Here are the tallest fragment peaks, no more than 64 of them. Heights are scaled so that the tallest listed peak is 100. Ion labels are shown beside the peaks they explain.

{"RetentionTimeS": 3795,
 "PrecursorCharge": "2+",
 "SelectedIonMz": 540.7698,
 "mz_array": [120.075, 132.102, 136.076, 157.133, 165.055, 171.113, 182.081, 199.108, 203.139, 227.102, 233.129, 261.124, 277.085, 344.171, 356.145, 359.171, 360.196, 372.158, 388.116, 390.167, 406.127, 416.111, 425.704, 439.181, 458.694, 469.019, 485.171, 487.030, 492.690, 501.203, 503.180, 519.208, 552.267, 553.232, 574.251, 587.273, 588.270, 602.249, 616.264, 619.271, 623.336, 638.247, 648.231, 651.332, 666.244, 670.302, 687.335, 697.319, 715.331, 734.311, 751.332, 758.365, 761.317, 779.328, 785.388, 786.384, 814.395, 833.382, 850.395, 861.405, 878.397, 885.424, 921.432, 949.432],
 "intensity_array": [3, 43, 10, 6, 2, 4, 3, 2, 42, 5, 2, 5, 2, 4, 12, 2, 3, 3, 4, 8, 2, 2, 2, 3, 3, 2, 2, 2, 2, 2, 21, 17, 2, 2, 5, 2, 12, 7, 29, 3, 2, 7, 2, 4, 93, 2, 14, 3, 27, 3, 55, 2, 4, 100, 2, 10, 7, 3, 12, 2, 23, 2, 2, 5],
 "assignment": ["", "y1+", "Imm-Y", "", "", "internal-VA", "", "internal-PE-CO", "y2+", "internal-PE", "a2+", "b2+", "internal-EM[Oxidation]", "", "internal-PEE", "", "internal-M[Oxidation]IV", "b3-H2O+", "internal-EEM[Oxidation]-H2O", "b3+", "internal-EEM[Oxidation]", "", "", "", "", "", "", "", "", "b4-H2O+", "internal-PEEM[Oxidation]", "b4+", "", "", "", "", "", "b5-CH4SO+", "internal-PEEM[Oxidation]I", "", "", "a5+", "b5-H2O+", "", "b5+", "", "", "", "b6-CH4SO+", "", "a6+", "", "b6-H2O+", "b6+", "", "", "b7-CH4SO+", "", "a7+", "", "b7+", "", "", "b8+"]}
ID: YPEEM[Oxidation]IVAL
Conf.: 99%
Mods: oxidation on M5; Calculated monoisotopic mass: 1079.5209 Da; Precursor mass error: +3.8 ppm; Cleavages seen: 7 of 8; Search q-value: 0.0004; From protein: Regulation of nuclear pre-mRNA domain-containing protein 2 (RPRD2, Q5VT52); Position in protein: 133-141

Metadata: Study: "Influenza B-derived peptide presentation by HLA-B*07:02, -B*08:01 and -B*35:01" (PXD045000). Source species: Homo sapiens. Conditions of this sample: strain: C1R.B*35:01; material: B-lymphoblastoid cells; genotype: transfected with HLA-B*35:01; treatment: uninfected; extract: HLA class I peptides immunopurified with W6/32 antibody; fraction: pool 2. Peptides analyzed as is, no protease digest. The instrument in this experiment was Q Exactive.